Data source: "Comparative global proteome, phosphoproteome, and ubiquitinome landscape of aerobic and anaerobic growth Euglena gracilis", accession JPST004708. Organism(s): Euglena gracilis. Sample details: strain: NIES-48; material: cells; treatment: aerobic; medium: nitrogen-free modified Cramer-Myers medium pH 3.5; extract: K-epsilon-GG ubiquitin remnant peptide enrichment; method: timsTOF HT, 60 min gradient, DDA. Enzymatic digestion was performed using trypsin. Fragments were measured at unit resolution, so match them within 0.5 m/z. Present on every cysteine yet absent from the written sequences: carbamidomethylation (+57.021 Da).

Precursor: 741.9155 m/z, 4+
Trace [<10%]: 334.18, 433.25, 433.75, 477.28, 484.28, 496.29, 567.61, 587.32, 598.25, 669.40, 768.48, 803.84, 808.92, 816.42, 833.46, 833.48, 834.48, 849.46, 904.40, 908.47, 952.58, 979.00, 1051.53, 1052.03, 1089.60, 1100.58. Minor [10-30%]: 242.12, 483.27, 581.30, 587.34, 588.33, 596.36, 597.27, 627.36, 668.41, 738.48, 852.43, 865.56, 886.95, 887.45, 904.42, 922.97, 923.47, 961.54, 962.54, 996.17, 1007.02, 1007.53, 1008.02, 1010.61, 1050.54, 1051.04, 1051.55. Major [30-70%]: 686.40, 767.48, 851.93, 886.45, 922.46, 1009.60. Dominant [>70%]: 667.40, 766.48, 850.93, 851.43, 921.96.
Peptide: RVVQLAVVSGIAAPAISAALAYFDSYRR (very likely)
Chemical formula: C135H218N38O37
Theoretical neutral mass: 2963.6345 Da
Precursor error: -0.5 ppm
Cleavages seen: 11 of 27
Residues the ladder does not order: R1-Q4, P14-D24, S25-R28
Ions assigned: {"242.12": "b4++", "334.18": "b6++", "433.25": "b8++", "483.27": "b4", "581.30": "y4", "596.36": "b5", "667.40": "b6", "668.41": "b6 13C", "738.48": "a7", "766.48": "b7", "767.48": "b7 13C", "850.93": "y15++", "865.56": "b8", "886.45": "y16++", "921.96": "y17++", "952.58": "b9", "979.00": "y18++", "1007.53": "y19++", "1009.60": "b10", "1010.61": "b10 13C", "1050.54": "y20++", "1100.58": "y21++"}